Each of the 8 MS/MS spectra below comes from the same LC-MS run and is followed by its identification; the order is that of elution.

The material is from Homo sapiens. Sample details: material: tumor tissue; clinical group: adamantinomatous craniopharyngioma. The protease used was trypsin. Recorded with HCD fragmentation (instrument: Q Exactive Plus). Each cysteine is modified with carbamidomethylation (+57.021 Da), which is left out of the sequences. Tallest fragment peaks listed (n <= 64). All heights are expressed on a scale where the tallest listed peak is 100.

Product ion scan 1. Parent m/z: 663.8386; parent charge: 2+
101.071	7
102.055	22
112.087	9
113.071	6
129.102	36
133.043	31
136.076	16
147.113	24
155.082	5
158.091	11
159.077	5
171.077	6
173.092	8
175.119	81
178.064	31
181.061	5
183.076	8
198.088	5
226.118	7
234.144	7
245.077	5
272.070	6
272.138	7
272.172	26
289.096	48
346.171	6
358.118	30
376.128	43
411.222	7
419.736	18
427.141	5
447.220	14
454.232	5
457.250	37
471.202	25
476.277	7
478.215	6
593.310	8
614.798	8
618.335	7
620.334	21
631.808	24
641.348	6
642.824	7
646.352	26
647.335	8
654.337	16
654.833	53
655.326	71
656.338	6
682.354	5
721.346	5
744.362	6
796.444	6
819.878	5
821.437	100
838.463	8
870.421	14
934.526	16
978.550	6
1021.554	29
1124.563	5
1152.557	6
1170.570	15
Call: CQSLPQRPNAR
How sure: firm, 99%
Elemental formula: C53H91N21O17S; Precursor error: +0.3 ppm; Bonds covered: 5 of 10; Source protein: Laminin subunit beta-3 (LAMB3, Q13751); Observed mass: 1325.663 Da
Assignments: 101.071 = Q immonium | 112.087 = R-NH3 immonium | 133.043 = a1 | 158.091 = y1-NH3 | 175.119 = y1 | 226.118 = int(PQ) | 272.070 = b2-NH3 | 289.096 = b2 | 358.118 = b3-H2O | 376.128 = b3 | 411.222 = y7-NH3^2+ | 419.736 = y7^2+ | 457.250 = y4 | 471.202 = b4-H2O | 476.277 = y8^2+ | 654.833 = parent-H2O^2+ | 655.326 = parent-NH3^2+ | 821.437 = y7-NH3 | 838.463 = y7 | 870.421 = b7 | 934.526 = y8-NH3 | 1021.554 = y9-NH3 | 1124.563 = a10 | 1152.557 = b10

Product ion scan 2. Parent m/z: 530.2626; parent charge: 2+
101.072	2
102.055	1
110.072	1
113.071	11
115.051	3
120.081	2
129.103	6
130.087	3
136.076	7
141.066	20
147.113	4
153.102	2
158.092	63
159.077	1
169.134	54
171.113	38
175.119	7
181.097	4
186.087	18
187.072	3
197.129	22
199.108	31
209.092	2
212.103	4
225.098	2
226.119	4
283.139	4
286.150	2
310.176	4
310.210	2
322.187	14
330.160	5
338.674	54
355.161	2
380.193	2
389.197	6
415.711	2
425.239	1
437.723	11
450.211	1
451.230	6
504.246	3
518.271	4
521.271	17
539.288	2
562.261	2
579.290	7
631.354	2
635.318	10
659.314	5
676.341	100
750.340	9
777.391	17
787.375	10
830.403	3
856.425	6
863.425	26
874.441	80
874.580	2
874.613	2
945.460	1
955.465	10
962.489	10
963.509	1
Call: NAPTPQEFR
How sure: firm, 99%
Elemental formula: C46H70N14O15; Precursor error: -3.6 ppm; Bonds covered: 7 of 8; Source protein: Neural cell adhesion molecule 1 (NCAM1, P13591); Observed mass: 1058.511 Da
Assignments: 101.072 = Q immonium | 102.055 = E immonium | 120.081 = F immonium | 158.092 = a2 | 171.113 = int(PT-CO) | 175.119 = y1 | 181.097 = int(PT-H2O) | 186.087 = b2 | 199.108 = int(PT) | 226.119 = int(PQ) | 283.139 = b3 | 322.187 = y2 | 330.160 = y5-NH3^2+ | 338.674 = y5^2+ | 355.161 = int(PQE) | 380.193 = y6-H2O^2+ | 389.197 = y6^2+ | 437.723 = y7^2+ | 451.230 = y3 | 562.261 = y4-NH3 | 579.290 = y4 | 659.314 = y5-NH3 | 676.341 = y5 | 777.391 = y6 | 856.425 = y7-H2O | 874.441 = y7

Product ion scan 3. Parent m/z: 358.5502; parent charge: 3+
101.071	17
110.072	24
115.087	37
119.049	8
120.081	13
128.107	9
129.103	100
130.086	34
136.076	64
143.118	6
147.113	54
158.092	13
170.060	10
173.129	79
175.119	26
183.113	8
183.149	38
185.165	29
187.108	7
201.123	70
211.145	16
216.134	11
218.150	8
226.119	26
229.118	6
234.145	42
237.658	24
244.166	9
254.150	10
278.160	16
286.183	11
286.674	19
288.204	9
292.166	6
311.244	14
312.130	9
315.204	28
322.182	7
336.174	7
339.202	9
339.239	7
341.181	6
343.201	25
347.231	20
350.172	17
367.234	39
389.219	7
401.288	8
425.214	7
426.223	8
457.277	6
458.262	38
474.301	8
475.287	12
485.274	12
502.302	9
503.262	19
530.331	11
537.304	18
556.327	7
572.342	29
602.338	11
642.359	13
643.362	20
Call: YKPLPQISK
How sure: firm, 99%
Elemental formula: C51H84N12O13; Precursor error: +0.6 ppm; Bonds covered: 7 of 8; Source protein: Phosphatidylinositol-3-phosphatase SAC1 (SACM1L, Q9NTJ5); Observed mass: 1072.629 Da
Assignments: 101.071 = Q immonium | 129.103 = y1-H2O | 130.086 = y1-NH3 | 136.076 = Y immonium | 147.113 = y1 | 216.134 = y2-H2O | 234.145 = y2 | 278.160 = y5-NH3^2+ | 286.674 = y5^2+ | 292.166 = b2 | 339.202 = int(LPQ) | 339.239 = int(KPL) | 347.231 = y3 | 389.219 = b3 | 457.277 = y4-H2O | 458.262 = y4-NH3 | 475.287 = y4 | 485.274 = b4-NH3 | 502.302 = b4 | 572.342 = y5

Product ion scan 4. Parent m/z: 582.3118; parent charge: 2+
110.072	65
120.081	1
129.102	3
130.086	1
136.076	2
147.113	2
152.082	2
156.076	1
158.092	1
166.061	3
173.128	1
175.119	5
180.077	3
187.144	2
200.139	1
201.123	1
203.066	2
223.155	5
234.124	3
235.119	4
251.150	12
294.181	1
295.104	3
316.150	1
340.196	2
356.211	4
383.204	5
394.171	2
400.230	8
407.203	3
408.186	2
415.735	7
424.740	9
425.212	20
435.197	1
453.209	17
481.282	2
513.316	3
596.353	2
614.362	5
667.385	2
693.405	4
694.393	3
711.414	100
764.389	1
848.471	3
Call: SDLHPTLPAGR
How sure: firm, 99%
Elemental formula: C50H82N16O16; Precursor error: -0.4 ppm; Bonds covered: 7 of 10; Source protein: Cell cycle control protein 50A (TMEM30A, Q9NV96); Observed mass: 1162.609 Da
Assignments: 110.072 = H immonium | 158.092 = y1-NH3 | 175.119 = y1 | 203.066 = b2 | 223.155 = int(LH-CO) | 235.119 = int(HP) | 251.150 = int(LH) | 316.150 = b3 | 356.211 = y7^2+ | 383.204 = y4-NH3 | 400.230 = y4 | 415.735 = y8-H2O^2+ | 424.740 = y8^2+ | 425.212 = a4 | 435.197 = b4-H2O | 453.209 = b4 | 481.282 = y9^2+ | 513.316 = y5 | 596.353 = y6-H2O | 614.362 = y6 | 693.405 = y7-H2O | 694.393 = y7-NH3 | 711.414 = y7 | 764.389 = b7 | 848.471 = y8

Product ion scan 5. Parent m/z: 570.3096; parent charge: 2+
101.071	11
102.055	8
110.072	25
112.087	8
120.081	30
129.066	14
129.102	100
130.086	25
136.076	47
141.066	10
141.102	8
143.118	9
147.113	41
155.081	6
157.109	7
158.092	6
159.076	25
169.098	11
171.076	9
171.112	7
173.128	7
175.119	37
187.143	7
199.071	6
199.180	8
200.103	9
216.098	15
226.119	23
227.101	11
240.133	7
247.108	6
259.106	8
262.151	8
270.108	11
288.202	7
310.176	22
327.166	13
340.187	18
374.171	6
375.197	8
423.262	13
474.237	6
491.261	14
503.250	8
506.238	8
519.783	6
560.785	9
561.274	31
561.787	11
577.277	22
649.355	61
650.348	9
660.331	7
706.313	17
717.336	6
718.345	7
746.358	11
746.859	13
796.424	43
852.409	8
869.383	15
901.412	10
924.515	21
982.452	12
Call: TNKFPELYK
How sure: firm, 99%
Elemental formula: C54H82N12O15; Precursor error: +2.1 ppm; Bonds covered: 7 of 8; Source protein: ABC-type organic anion transporter ABCA8 (ABCA8, O94911); Observed mass: 1138.605 Da
Assignments: 102.055 = E immonium | 120.081 = F immonium | 129.102 = y1-H2O | 130.086 = y1-NH3 | 136.076 = Y immonium | 147.113 = y1 | 199.071 = b2-NH3 | 216.098 = b2 | 310.176 = y2 | 327.166 = b3-NH3 | 340.187 = int(PEL) | 374.171 = int(FPE) | 423.262 = y3 | 474.237 = b4-NH3 | 491.261 = b4 | 503.250 = int(PELY) | 519.783 = y8^2+ | 649.355 = y5 | 796.424 = y6 | 924.515 = y7

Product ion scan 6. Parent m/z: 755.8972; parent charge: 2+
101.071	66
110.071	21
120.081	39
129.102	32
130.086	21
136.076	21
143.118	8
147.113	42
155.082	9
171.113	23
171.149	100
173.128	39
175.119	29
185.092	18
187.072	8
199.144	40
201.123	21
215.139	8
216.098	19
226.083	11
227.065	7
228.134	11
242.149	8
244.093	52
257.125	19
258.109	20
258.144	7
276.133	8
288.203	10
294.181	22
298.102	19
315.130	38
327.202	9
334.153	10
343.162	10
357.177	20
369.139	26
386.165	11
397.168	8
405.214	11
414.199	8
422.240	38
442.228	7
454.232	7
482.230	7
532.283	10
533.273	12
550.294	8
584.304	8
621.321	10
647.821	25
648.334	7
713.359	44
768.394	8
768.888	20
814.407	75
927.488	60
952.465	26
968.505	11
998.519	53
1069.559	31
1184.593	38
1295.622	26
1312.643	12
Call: VVQDAALTYQQFK
How sure: firm, 99%
Elemental formula: C69H107N17O21; Precursor error: -1.9 ppm; Bonds covered: 11 of 12; Source protein: Envoplakin (EVPL, Q92817); Observed mass: 1509.780 Da
Assignments: 101.071 = Q immonium | 120.081 = F immonium | 129.102 = y1-H2O | 130.086 = y1-NH3 | 136.076 = Y immonium | 147.113 = y1 | 171.149 = a2 | 187.072 = int(DA) | 199.144 = b2 | 215.139 = int(LT) | 216.098 = int(QD-CO) | 228.134 = int(VQ) | 244.093 = int(QD) | 257.125 = int(QQ) | 258.109 = int(DAA) | 276.133 = int(QF) | 294.181 = y2 | 315.130 = int(QDA) | 327.202 = b3 | 343.162 = int(VQD) | 386.165 = int(QDAA) | 405.214 = y3-NH3 | 414.199 = int(VQDA) | 422.240 = y3 | 442.228 = b4 | 532.283 = y4-H2O | 533.273 = y4-NH3 | 550.294 = y4 | 584.304 = b6 | 647.821 = y11-H2O^2+ | 713.359 = y5 | 814.407 = y6 | 927.488 = y7 | 998.519 = y8 | 1069.559 = y9 | 1184.593 = y10 | 1295.622 = y11-NH3 | 1312.643 = y11

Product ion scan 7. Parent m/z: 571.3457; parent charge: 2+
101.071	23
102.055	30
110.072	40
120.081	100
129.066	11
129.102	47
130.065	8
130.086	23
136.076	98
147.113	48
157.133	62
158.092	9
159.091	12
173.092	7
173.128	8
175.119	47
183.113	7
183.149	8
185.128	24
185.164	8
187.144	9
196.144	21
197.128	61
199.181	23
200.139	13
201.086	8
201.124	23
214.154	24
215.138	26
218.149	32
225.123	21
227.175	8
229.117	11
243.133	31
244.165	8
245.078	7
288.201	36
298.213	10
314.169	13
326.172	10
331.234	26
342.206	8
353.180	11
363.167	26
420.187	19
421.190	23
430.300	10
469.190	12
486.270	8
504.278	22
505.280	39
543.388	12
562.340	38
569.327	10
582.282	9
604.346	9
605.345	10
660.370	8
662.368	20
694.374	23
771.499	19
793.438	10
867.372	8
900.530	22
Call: QLEDILVLAK
How sure: firm, 99%
Elemental formula: C52H92N12O16; Precursor error: +1.2 ppm; Bonds covered: 7 of 9; Source protein: Microtubule-actin cross-linking factor 1, isoforms 6/7 (MACF1, O94854); Observed mass: 1140.677 Da
Assignments: 101.071 = a1 | 102.055 = E immonium | 129.102 = y1-H2O | 130.086 = y1-NH3 | 147.113 = y1 | 200.139 = y2-H2O | 201.124 = y2-NH3 | 214.154 = a2 | 218.149 = y2 | 225.123 = b2-NH3 | 331.234 = y3 | 353.180 = b3-H2O | 430.300 = y4 | 469.190 = b4-NH3 | 543.388 = y5 | 562.340 = parent-H2O^2+ | 582.282 = b5-NH3 | 694.374 = b6-H2O | 771.499 = y7 | 793.438 = b7-H2O | 900.530 = y8

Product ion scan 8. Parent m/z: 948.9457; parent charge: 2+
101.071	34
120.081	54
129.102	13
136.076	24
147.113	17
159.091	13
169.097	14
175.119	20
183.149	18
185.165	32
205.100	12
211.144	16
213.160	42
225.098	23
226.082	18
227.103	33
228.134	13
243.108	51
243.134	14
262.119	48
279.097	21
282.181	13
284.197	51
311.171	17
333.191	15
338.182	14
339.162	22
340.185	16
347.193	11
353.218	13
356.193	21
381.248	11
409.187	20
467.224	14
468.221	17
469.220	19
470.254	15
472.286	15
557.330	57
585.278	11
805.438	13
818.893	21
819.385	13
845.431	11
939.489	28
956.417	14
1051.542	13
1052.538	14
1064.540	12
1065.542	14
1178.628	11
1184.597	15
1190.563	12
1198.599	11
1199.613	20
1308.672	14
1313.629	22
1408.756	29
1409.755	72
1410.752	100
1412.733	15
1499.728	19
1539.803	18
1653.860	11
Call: YDVDTLDMVFLDHWK
How sure: good, 90%
Elemental formula: C88H125N19O26S; Precursor error: +0.2 ppm; Bonds covered: 7 of 14; Source protein: Catechol O-methyltransferase (COMT, P21964); Observed mass: 1895.877 Da
Assignments: 120.081 = F immonium | 129.102 = y1-H2O | 136.076 = Y immonium | 147.113 = y1 | 159.091 = W immonium | 279.097 = b2 | 333.191 = y2 | 470.254 = y3 | 585.278 = y4 | 845.431 = y6 | 1190.563 = y9